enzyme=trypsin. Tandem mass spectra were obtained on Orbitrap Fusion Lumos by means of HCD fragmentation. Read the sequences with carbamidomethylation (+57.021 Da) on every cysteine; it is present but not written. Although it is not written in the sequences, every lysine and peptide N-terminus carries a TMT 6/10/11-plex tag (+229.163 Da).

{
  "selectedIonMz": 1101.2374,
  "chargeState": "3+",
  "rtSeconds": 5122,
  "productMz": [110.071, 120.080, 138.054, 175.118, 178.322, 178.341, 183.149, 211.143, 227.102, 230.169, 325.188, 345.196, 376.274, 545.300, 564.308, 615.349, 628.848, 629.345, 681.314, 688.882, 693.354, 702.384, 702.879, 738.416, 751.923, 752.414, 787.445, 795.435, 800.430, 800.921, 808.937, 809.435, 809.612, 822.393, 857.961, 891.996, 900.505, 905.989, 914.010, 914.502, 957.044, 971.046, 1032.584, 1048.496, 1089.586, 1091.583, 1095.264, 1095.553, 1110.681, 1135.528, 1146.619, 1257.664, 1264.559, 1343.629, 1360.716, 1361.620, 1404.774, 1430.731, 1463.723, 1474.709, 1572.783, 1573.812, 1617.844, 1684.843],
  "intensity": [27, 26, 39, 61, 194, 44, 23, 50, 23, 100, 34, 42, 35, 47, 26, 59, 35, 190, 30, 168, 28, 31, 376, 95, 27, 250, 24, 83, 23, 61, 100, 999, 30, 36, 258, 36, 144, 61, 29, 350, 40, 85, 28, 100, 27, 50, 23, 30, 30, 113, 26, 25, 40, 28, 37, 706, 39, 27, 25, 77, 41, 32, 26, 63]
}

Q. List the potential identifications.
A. {"DSENKGPAFVNPLIPESPEEEELFR": "99%"}

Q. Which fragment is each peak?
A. 175.12 y1, 564.31 y4, 693.35 y5, 822.39 y6, 1048.50 y8, 1135.53 y9, 1264.56 y10, 1361.62 y11, 681.31 y11^2+, 1474.71 y12, 1684.84 y14, 345.20 b1, 1089.59 b6, 545.30 b6^2+, 629.35 b8^2+, 702.88 b9^2+, 752.41 b10^2+, 1617.84 b11, 809.44 b11^2+, 857.96 b12^2+, 914.50 b13^2+, 971.05 b14^2+, 800.43 b11-18^2+, 800.92 b11-17^2+, 905.99 b13-17^2+, 1095.55 precursor-17^3+, 183.15 int PL-28, 211.14 int PL, 227.10 int PE, 325.19 int NPL, 120.08 Imm-F, 230.17 cleaved tag

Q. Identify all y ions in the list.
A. y1, y4, y5, y6, y8, y9, y10, y11, y12 and y14.